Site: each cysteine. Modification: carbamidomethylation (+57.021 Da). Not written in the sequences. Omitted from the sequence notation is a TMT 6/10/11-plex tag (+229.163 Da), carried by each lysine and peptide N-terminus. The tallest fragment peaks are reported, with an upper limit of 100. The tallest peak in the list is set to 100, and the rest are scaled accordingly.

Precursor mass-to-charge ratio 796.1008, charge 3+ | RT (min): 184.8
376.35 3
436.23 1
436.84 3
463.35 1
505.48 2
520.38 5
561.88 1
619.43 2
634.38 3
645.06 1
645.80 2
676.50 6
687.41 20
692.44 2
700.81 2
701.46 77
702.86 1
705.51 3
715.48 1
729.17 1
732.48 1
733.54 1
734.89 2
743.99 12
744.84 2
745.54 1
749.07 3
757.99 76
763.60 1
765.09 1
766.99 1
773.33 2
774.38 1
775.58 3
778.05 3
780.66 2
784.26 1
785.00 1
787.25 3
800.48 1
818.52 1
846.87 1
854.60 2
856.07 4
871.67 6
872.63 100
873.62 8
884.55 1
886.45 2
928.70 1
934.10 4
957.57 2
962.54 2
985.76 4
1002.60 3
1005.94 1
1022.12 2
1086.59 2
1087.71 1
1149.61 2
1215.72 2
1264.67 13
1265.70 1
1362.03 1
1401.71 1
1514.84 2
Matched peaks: {"376.35": "y1+", "520.38": "y3+", "634.38": "y16+++", "676.50": "y5+", "692.44": "b10-H2O++", "701.46": "b10++", "749.07": "b11-H2O++", "757.99": "b11++", "775.58": "y6+", "856.07": "b13++", "871.67": "b6+", "872.63": "y7+", "873.62": "y7+ iso1", "934.10": "b15++", "985.76": "y8+", "1002.60": "b7+", "1264.67": "b9+", "1265.70": "b9+ iso1", "1401.71": "b10+", "1514.84": "b11+"}
Candidate peptides:
- EQLAQ(+0.98)AMFDHIPVGVGSK, weak, 45%
- EQ(+0.98)LAQAMFDHIPVGVGSK, weak, 45%
From protein: RNA-splicing ligase RtcB homolog (RTCB, Q9Y3I0)
Position in protein: 141-158
Organism: Homo sapiens

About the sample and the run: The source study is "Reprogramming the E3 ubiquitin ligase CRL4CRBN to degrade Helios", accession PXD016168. Derived from Homo sapiens. The sample: run type: fraction series; strain: Jurkat; material: cells; health: T-cell acute lymphoblastic leukemia cell line; time: 4 hours; tmt channels: vehicle (DMSO) x3, ALV1 1 µM, ALV2 1 µM; fraction: 18. Digestion enzyme: trypsin. How were the spectra acquired? On Orbitrap Fusion Lumos, using CID. MS2 resolution: low (0.5 m/z tolerance).